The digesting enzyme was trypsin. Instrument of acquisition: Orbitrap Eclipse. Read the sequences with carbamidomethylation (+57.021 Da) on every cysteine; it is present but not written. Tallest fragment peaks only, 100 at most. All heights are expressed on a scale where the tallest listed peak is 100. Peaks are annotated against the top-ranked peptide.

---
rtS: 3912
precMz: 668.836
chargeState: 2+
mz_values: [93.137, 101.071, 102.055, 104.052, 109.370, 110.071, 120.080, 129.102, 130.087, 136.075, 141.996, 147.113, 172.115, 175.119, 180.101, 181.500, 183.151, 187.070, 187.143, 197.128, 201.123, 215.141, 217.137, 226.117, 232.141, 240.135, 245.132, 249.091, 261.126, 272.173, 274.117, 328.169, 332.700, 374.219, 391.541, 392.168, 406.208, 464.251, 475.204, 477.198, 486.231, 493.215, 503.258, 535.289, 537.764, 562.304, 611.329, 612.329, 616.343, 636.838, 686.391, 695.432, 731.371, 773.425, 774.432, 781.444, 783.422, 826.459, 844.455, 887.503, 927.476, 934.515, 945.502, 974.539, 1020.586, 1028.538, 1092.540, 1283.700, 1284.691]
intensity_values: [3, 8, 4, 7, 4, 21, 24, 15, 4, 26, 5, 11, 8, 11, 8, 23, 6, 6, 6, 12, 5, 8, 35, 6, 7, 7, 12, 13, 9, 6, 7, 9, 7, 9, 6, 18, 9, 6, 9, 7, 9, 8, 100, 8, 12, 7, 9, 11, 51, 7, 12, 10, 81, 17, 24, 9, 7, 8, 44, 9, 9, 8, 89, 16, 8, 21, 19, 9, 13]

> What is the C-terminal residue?
The residue is arginine (R).

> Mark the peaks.
175.119	y1 +R
406.208	y4 +GSS
503.258	y5 +P
616.343	y6 +I
731.371	y7 +D
844.455	y8 +L
945.502	y9 +T
1092.540	y10 +M(+15.99)
245.132	b2 +ML
392.168	b3 +M(+15.99)
493.215	b4 +T
486.231	y5-NH3
464.251	y9-H2O++
1028.538	y10-CH4SO
537.764	y10-H2O++
328.169	b3-CH4SO
475.204	b4-H2O
217.137	a2
636.838	precursor-CH4SO++
187.143	internal-TL-CO
197.128	internal-TL-H2O
215.141	internal-TL
249.091	internal-M(+15.99)T
261.126	internal-LM(+15.99)
104.052	imm. M

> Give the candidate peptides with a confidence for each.
MLM(+15.99)TLDIPGSSR
P(correct): 0.99

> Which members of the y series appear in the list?
y1, y4, y5, y6, y7, y8, y9 and y10.

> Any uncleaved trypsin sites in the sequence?
It has none.

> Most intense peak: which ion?
What appears at m/z 503.258 is y5, namely the last 5 residues (PGSSR), charge 1+.

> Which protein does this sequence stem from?
Omega secalin, putative (TGME49_231960, S8EZU9), residues 1125 to 1136.